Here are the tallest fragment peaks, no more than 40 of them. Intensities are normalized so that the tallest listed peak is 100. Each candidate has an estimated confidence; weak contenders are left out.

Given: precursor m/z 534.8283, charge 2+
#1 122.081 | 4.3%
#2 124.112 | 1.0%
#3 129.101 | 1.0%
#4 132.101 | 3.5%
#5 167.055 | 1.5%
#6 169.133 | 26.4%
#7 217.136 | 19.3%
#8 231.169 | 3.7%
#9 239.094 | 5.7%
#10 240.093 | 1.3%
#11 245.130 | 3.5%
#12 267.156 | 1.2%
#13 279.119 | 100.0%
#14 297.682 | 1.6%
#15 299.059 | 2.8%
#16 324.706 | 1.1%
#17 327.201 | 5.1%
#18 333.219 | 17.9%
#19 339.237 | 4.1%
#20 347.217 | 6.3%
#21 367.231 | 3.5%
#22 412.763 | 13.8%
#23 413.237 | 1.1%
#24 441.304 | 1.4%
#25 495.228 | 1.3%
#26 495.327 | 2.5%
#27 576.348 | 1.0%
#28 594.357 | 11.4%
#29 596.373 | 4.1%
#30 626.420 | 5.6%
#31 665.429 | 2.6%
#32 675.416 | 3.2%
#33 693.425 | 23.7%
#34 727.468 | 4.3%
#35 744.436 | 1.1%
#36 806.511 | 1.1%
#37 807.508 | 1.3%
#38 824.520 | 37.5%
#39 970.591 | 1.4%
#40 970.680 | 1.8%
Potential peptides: {"LMPTKGPLVI": 0.99}
Bond coverage: 6 of 9; Order not shown by the fragments: L1-M2, K5-G6, P7-L8
Ion assignments:
#1 122.081 | 4.3% unassigned
#2 124.112 | 1.0% unassigned
#3 129.101 | 1.0% unassigned
#4 132.101 | 3.5% y1+
#5 167.055 | 1.5% unassigned
#6 169.133 | 26.4% unassigned
#7 217.136 | 19.3% a2+
#8 231.169 | 3.7% y2+
#9 239.094 | 5.7% unassigned
#10 240.093 | 1.3% unassigned
#11 245.130 | 3.5% b2+
#12 267.156 | 1.2% unassigned
#13 279.119 | 100.0% unassigned
#14 297.682 | 1.6% unassigned
#15 299.059 | 2.8% unassigned
#16 324.706 | 1.1% unassigned
#17 327.201 | 5.1% int(PTK)
#18 333.219 | 17.9% unassigned
#19 339.237 | 4.1% unassigned
#20 347.217 | 6.3% unassigned
#21 367.231 | 3.5% int(GPLV)
#22 412.763 | 13.8% y8++
#23 413.237 | 1.1% unassigned
#24 441.304 | 1.4% y4+
#25 495.228 | 1.3% unassigned
#26 495.327 | 2.5% unassigned
#27 576.348 | 1.0% unassigned
#28 594.357 | 11.4% int(PTKGPL)
#29 596.373 | 4.1% unassigned
#30 626.420 | 5.6% y6+
#31 665.429 | 2.6% unassigned
#32 675.416 | 3.2% unassigned
#33 693.425 | 23.7% unassigned
#34 727.468 | 4.3% y7+
#35 744.436 | 1.1% unassigned
#36 806.511 | 1.1% y8-H2O+
#37 807.508 | 1.3% unassigned
#38 824.520 | 37.5% y8+
#39 970.591 | 1.4% unassigned
#40 970.680 | 1.8% unassigned

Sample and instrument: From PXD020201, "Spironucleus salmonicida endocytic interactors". The sample was obtained from Spironucleus salmonicida. Experimental condition: extract: native anti-HA co-immunoprecipitation eluate. enzyme=trypsin. The data come from Orbitrap Fusion Lumos.